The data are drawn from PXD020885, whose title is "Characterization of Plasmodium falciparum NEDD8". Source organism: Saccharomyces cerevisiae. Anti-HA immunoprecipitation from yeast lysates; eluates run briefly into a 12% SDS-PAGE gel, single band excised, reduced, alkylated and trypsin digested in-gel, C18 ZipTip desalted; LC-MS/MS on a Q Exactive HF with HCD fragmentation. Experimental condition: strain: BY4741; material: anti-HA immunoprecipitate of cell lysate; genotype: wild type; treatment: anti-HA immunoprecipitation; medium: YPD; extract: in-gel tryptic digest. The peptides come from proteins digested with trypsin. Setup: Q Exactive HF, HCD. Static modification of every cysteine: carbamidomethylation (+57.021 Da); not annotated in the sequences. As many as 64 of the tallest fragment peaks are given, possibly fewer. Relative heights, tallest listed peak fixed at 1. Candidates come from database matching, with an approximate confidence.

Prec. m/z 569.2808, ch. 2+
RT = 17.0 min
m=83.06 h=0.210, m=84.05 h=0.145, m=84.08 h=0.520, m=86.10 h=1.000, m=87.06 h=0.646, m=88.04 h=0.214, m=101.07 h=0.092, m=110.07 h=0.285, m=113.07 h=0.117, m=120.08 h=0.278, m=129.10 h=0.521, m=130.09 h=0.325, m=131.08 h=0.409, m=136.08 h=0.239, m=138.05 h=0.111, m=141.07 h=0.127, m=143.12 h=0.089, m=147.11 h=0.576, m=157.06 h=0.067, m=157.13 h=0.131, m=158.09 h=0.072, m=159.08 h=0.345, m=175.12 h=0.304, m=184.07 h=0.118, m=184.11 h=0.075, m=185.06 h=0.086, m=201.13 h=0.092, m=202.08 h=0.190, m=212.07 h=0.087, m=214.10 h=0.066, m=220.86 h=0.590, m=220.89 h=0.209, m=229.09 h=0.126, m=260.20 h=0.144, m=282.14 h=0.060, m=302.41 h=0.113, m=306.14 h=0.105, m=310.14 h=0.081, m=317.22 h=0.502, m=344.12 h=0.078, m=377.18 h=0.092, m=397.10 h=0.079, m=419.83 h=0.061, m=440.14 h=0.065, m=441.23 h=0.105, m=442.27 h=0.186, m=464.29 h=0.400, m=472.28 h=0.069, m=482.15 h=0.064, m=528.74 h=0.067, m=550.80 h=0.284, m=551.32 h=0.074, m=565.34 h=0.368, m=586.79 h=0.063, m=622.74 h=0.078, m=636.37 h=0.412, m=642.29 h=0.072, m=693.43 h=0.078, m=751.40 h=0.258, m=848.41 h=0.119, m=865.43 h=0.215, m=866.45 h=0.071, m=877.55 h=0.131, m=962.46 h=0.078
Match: ASNNDATFGIK
Probability correct: 99%
Next best: none
Elemental formula: C48H76N14O18; Theoretical neutral mass: 1136.5462 Da; Precursor mass error: +0.7 ppm; Explained intensity: 63%; Source protein: Glucose-signaling factor 2 (GSF2, Q04697); Protein positions: 385-395; Taxon: Saccharomyces cerevisiae; Measured neutral mass: 1136.547 Da; Stretches of unproven order: A1-S2
Annotated peaks: 84.08 = imm. K-NH3; 86.10 = imm. L/I; 87.06 = imm. N; 88.04 = imm. D; 120.08 = imm. F; 129.10 = y1-H2O; 130.09 = y1-NH3; 131.08 = a2; 141.07 = b2-H2O; 147.11 = y1; 159.08 = b2; 184.07 = internal SN-H2O; 202.08 = internal SN; 229.09 = internal NN; 260.20 = y2; 306.14 = internal TFG; 317.22 = y3; 344.12 = internal NND; 377.18 = internal ATFG; 464.29 = y4; 565.34 = y5; 636.37 = y6; 751.40 = y7; 848.41 = y8-NH3; 865.43 = y8; 962.46 = y9-NH3